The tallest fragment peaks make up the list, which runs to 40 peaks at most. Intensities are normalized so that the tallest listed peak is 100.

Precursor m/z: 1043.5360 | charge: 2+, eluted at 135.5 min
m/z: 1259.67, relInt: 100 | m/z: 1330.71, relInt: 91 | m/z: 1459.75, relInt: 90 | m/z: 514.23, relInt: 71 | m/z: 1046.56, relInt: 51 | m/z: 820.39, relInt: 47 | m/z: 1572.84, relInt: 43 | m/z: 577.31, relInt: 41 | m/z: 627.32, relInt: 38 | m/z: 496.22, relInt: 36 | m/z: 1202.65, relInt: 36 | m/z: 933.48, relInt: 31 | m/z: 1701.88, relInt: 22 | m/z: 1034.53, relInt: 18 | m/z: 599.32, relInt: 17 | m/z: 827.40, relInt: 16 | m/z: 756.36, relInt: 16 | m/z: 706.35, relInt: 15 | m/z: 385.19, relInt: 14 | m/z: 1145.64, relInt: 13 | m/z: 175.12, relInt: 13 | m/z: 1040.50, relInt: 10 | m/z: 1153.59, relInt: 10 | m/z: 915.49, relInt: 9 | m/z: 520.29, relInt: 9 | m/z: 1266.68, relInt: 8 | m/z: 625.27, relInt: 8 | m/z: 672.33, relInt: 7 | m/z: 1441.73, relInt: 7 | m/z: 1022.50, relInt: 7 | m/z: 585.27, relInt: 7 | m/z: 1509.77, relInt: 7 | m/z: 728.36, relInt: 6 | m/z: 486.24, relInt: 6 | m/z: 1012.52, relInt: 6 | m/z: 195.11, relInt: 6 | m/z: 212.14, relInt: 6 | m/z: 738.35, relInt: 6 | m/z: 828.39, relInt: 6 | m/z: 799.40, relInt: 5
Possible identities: {"C(+39.99)IKEIEAGGVLINEGPTFR": 0.75, "something unlisted": 0.25}
Annotated peaks:
m/z 175.12: y1+
m/z 385.19: b3+
m/z 486.24: a4+
m/z 496.22: b4-H2O+
m/z 514.23: b4+
m/z 520.29: y4+
m/z 577.31: y5+
m/z 599.32: a5+
m/z 627.32: b5+
m/z 706.35: y6+
m/z 728.36: a6+
m/z 738.35: b6-H2O+
m/z 756.36: b6+
m/z 799.40: a7+
m/z 820.39: y7+
m/z 827.40: b7+
m/z 915.49: y17++
m/z 933.48: y8+
m/z 1012.52: a10+
m/z 1022.50: b10-H2O+
m/z 1034.53: precursor-H2O++
m/z 1040.50: b10+
m/z 1046.56: y9+
m/z 1145.64: y10+
m/z 1153.59: b11+
m/z 1202.65: y11+
m/z 1259.67: y12+
m/z 1266.68: b12+
m/z 1330.71: y13+
m/z 1441.73: y14-H2O+
m/z 1459.75: y14+
m/z 1509.77: b14+
m/z 1572.84: y15+
m/z 1701.88: y16+

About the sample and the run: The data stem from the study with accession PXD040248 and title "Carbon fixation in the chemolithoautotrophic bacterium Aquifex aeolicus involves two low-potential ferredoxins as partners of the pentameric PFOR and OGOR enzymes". The analysed material came from Aquifex aeolicus. Sample details: strain: VF5; material: cells; medium: SME mineral medium with H2/CO2 and thiosulfate; time: late exponential phase; extract: soluble fraction. The peptides result from digestion with trypsin. The measurements used Q Exactive as the mass spectrometer and HCD for fragmentation.